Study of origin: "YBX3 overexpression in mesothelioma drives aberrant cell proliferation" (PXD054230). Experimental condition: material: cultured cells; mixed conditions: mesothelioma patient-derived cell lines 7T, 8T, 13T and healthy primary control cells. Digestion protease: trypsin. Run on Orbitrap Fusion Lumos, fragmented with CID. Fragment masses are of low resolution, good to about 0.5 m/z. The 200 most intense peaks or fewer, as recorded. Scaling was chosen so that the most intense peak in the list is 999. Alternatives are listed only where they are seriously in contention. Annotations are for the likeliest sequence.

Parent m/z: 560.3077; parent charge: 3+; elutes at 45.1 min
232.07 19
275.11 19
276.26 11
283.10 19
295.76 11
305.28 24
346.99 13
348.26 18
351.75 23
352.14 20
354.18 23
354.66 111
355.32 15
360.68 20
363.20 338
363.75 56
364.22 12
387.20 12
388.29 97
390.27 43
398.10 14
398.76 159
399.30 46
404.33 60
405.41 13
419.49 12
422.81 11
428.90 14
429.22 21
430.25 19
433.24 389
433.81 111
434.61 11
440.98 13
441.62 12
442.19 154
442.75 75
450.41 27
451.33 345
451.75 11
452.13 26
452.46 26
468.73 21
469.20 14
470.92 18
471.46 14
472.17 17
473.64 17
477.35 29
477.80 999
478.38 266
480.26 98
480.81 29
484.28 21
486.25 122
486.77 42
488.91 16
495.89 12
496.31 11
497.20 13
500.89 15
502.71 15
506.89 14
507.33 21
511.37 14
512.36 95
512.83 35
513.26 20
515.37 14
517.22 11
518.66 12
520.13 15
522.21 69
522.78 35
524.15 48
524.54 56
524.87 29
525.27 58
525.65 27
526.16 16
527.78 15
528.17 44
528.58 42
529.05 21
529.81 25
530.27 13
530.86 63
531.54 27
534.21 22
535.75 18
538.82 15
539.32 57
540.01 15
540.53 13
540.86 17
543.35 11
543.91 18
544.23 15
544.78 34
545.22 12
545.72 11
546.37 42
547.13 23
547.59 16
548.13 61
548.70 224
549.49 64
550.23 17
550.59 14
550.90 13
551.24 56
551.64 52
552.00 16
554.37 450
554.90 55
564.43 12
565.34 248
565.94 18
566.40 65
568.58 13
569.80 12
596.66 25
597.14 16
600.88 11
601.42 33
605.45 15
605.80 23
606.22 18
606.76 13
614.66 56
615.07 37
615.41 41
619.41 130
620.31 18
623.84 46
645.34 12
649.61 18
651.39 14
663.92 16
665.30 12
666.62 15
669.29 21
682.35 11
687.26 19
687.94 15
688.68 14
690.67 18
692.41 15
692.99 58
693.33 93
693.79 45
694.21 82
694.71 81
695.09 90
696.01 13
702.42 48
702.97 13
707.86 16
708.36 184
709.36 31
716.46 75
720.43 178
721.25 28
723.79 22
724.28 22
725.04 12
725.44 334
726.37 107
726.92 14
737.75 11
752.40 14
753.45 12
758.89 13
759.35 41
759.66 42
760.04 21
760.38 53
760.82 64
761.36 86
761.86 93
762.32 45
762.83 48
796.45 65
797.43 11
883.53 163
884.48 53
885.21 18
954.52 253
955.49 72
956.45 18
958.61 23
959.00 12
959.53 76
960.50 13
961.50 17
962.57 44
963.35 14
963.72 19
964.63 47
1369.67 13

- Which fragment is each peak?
  451.33  y1 +K(+304.21)
565.34  y2 +N
725.44  y3 +C(+57.02)
363.20  y3++
796.45  y4 +A
398.76  y4++
959.53  y5 +Y
480.26  y5++
530.86  y6++ +T
623.84  y8++ +SV
433.24  b1 +(+304.21)-Q
619.41  b3 +SV
720.43  b4 +T
360.68  b4++
883.53  b5 +Y
442.19  b5++
954.52  b6 +A
477.80  b6++
708.36  y3-NH3
601.42  b3-H2O
702.42  b4-H2O
548.70  b7-H2O++
554.37  precursor-H2O+++
620.31  b3 M+1
709.36  y3-NH3 M+1
721.25  b4 M+1
726.37  y3 M+1
797.43  y4 M+1
884.48  b5 M+1
955.49  b6 M+1
960.50  y5 M+1

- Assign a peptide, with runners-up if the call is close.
  (+304.21)-QSVTYAC(+57.02)NK(+304.21)
Chance of being right: 99%

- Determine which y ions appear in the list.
  y1, y2, y3, y4, y5, y6 and y8.

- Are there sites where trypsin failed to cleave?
  Count: 0.

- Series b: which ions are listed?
  b1, b3, b4, b5 and b6.

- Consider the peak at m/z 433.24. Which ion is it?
  Peak m/z 433.24 -> b1: the first residue (Q), charge 1+.